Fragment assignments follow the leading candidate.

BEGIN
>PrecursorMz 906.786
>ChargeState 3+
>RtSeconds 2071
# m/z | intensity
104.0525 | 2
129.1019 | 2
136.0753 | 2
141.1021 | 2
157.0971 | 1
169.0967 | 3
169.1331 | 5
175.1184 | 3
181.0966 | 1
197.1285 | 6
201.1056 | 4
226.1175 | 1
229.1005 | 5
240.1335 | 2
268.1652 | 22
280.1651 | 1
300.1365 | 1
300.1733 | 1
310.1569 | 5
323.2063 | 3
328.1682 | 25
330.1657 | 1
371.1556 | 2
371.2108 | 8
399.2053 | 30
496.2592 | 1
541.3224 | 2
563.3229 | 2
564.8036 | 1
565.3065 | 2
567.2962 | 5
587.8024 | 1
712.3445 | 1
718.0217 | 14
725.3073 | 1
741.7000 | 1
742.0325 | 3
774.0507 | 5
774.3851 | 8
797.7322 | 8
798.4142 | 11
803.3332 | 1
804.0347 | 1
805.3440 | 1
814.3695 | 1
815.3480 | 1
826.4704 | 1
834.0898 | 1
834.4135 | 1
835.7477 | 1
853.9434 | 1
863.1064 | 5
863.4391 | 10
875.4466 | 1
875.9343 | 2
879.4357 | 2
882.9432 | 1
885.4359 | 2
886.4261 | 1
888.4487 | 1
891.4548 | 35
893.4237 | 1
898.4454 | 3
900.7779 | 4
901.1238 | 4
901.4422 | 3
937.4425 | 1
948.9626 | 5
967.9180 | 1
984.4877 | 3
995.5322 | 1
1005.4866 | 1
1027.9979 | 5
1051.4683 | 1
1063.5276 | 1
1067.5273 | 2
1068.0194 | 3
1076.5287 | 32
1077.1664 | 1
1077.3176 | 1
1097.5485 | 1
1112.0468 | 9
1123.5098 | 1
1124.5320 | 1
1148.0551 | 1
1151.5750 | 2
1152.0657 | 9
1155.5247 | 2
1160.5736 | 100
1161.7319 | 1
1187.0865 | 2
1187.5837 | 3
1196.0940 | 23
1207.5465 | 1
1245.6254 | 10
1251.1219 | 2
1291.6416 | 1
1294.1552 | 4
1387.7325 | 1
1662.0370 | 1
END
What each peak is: 104.0525 (imm. M), 141.1021 (int. AP-CO), 169.0967 (int. AP), 169.1331 (int. PV-CO), 175.1184 (y1), 197.1285 (int. PV), 201.1056 (a2), 229.1005 (b2), 240.1335 (int. APA), 268.1652 (int. PVA), 300.1733 (a3), 310.1569 (b3-H2O), 328.1682 (b3), 371.1556 (int. PSAD), 371.2108 (a4), 399.2053 (b4), 496.2592 (b5), 564.8036 (y10^2+), 565.3065 (y10^2+ isotope), 567.2962 (b6), 797.7322 (y23^3+), 853.9434 (y15-H2O^2+), 863.1064 (y25^3+), 863.4391 (y25^3+ isotope), 882.9432 (y16-NH3^2+), 891.4548 (y16^2+), 900.7779 (precursor-H2O^3+), 937.4425 (b10), 948.9626 (y17^2+), 984.4877 (y18^2+), 1027.9979 (y19^2+), 1067.5273 (y20-H2O^2+), 1068.0194 (y20-NH3^2+), 1076.5287 (y20^2+), 1112.0468 (y21^2+), 1123.5098 (b12), 1151.5750 (y22-H2O^2+), 1152.0657 (y22-NH3^2+), 1160.5736 (y22^2+), 1187.0865 (y23-H2O^2+), 1187.5837 (y23-NH3^2+), 1196.0940 (y23^2+), 1245.6254 (y24^2+), 1294.1552 (y25^2+)
Rank 1: MPVAPAPSADGEPLQEQGGGLFHRTR (high)
Theoretical neutral mass: 2717.3344 Da
Matched intensity: 78%
Observed mass: 2717.336 Da
Stretches of unproven order: G11-E12, P13-E16, Q17-T25

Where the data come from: Conditions of this sample: run type: standard. Fragmentation | HCD. Sample: chemically synthesised peptides.